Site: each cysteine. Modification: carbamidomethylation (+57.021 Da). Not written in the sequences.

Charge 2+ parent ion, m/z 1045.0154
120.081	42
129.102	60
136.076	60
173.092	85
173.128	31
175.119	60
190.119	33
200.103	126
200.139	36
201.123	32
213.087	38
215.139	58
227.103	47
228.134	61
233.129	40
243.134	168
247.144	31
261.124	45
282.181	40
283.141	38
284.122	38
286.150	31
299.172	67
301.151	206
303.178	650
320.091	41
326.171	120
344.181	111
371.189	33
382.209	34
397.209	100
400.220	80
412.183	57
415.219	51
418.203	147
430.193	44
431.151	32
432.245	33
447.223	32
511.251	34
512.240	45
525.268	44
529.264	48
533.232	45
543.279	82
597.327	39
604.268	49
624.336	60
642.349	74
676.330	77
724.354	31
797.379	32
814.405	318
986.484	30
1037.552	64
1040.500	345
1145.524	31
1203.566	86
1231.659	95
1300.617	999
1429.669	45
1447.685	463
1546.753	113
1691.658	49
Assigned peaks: 175.119 y1, 303.178 y2, 418.203 y3, 533.232 y4, 604.268 y5, 814.405 y7, 1040.500 y9, 1203.566 y10, 1300.617 y11, 1447.685 y12, 1546.753 y13, 243.134 b2, 344.181 b3, 415.219 b4, 543.279 b5, 642.349 b6, 286.150 y2-NH3, 797.379 y7-NH3, 512.240 y9-NH3++, 1429.669 y12-H2O, 326.171 b3-H2O, 397.209 b4-H2O, 525.268 b5-H2O, 624.336 b6-H2O, 215.139 a2, 173.092 int(TA), 200.103 int(AQ), 200.139 int(QV-CO), 227.103 int(PE), 228.134 int(QV), 233.129 int(PY-CO), 247.144 int(VF), 261.124 int(PY), 282.181 int(PLA), 283.141 int(TAQ-H2O), 299.172 int(AQV), 301.151 int(TAQ), 400.220 int(TAQV), 430.193 int(ETAQ), 120.081 imm F, 136.076 imm Y
Possible peptides: {"LETAQVFPYPEPLADDQR": 0.99}
Modifications: none; Chemical formula: C94H141N23O31; Calculated monoisotopic mass: 2088.0164 Da; Precursor error: -0.1 ppm; Backbone bonds with an ion: 14 of 17; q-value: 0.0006; Protein: Very long-chain specific acyl-CoA dehydrogenase, mitochondrial (LOC118278275, A0A9R0DHH9); Location: 58-75; Precursor neutral mass: 2088.016 Da

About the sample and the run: The study covers Spodoptera frugiperda and Trichoplusia ni. Conditions of this sample: strain: Sf21; material: cells; extract: tryptic peptides, high pH reversed-phase prefractionated; method: MaxQuant Andromeda peak list, HCD FTMS. Enzyme: trypsin. The software merged each recognised isotope cluster into one peak at charge 1.